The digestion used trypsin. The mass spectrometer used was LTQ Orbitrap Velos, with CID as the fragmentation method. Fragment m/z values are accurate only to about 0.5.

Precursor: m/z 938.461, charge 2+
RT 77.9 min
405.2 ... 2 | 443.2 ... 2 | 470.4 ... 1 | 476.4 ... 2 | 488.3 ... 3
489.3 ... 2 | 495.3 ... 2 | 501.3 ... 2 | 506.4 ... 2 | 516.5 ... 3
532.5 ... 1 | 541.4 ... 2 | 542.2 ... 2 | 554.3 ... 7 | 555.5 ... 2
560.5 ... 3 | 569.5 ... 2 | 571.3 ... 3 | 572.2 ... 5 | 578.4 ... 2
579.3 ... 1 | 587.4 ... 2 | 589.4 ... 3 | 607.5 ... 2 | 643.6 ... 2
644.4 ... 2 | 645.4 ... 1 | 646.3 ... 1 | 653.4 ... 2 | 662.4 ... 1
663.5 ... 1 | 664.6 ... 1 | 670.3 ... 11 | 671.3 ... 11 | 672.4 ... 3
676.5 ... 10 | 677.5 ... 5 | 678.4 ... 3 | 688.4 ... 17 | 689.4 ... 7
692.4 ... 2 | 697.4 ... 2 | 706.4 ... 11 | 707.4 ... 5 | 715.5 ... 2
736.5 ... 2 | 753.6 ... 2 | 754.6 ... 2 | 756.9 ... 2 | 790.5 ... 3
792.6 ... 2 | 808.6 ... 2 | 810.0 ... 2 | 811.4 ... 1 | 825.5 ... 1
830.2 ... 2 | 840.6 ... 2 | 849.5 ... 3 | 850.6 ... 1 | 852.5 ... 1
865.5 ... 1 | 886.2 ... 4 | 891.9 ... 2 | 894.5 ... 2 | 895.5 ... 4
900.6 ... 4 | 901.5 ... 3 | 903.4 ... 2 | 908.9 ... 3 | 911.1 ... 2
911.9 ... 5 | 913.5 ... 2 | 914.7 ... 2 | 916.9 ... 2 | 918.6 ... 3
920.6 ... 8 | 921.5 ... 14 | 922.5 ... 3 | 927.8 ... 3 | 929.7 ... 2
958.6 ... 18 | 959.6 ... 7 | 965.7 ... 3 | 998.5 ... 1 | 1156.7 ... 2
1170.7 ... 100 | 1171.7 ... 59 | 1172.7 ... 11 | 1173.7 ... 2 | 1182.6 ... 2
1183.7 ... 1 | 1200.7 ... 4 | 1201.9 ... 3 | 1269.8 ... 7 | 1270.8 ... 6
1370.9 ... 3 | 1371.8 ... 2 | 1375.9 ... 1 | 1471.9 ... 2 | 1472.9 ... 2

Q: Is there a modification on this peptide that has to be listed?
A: No reportable modification.

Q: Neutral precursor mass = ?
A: Applying (m/z − 1.00728) × 2 yields 1874.907 Da.

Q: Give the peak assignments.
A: y6 = 676.5 | y7 = 790.5 | y9 = 958.6 | y11 = 1170.7 | y12 = 1269.8 | y13 = 1370.9 | y14 = 1471.9 | y15^2 = 810.0 | b3 = 405.2 | b4 = 506.4 | b5 = 607.5 | b6 = 706.4 | b8 = 918.6 | b11 = 1200.7 | b4-H2O = 488.3 | b5-H2O = 589.4 | b6-H2O = 688.4 | b8-H2O = 900.6 | precursor-H2O^2 = 929.7 | y6 isotope = 677.5 | b6 isotope = 707.4 | y9 isotope = 959.6 | y11 isotope = 1171.7 | b11 isotope = 1201.9 | y12 isotope = 1270.8 | y13 isotope = 1371.8 | y14 isotope = 1472.9

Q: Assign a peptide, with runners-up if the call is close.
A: QEFTTVPDPANPGSFIR (confidence 0.99)

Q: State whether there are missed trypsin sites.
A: No missed sites.

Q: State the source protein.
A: Outer membrane efflux protein (MXAN_4176, Q1D4S2), residues 76 to 92.

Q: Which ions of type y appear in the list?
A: y6, y7, y9, y11, y12, y13, y14 and y15.